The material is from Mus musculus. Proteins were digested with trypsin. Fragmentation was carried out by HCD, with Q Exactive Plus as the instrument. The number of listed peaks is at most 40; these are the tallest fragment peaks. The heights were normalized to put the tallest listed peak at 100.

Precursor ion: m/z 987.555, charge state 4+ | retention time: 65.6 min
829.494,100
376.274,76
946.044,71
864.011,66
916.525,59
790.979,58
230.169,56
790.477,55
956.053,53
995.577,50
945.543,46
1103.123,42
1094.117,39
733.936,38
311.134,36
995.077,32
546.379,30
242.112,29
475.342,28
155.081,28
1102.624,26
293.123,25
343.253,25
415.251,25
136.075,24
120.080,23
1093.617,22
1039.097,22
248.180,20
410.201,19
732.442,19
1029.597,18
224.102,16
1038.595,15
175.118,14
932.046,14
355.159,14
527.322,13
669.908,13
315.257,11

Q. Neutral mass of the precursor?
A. 3946.191 Da [(m/z − 1.00728) × 4].

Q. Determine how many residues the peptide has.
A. 31 residues long.

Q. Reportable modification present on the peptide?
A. Yes. To be listed: a TMT 6/10/11-plex tag on the N-terminus, a TMT 6/10/11-plex tag on K5 and a TMT 6/10/11-plex tag on K31.

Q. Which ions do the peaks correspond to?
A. 829.494 -> y6+, 376.274 -> y1+, 946.044 -> b12++ isotope, 864.011 -> b11++, 916.525 -> y7+, 790.979 -> b10++ isotope, 230.169 -> cleaved tag, 790.477 -> b10++, 995.577 -> b13++ isotope, 945.543 -> b12++, 1103.123 -> b15++ isotope, 1094.117 -> b15-NH3++, 733.936 -> b9++, 995.077 -> b13++, 546.379 -> y3+, 242.112 -> PGS internal, 475.342 -> y2+, 155.081 -> GP internal, 1102.624 -> b15++, 343.253 -> b1+, 415.251 -> y6++, 136.075 -> immonium Y, 120.080 -> immonium F, 1093.617 -> b15-H2O++, 1039.097 -> b14++ isotope, 732.442 -> y5+, 224.102 -> PGS-H2O internal, 1038.595 -> b14++, 355.159 -> PGEA internal, 669.908 -> b8++, 315.257 -> a1+

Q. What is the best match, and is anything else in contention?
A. (tmt)-IGPIK(tmt)NEQQLFYVSQPGSSVVTSLSPGEAVK(tmt) (0.99)

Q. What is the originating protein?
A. Double-strand break repair protein MRE11 (Mre11, Q61216), residues 251 to 281.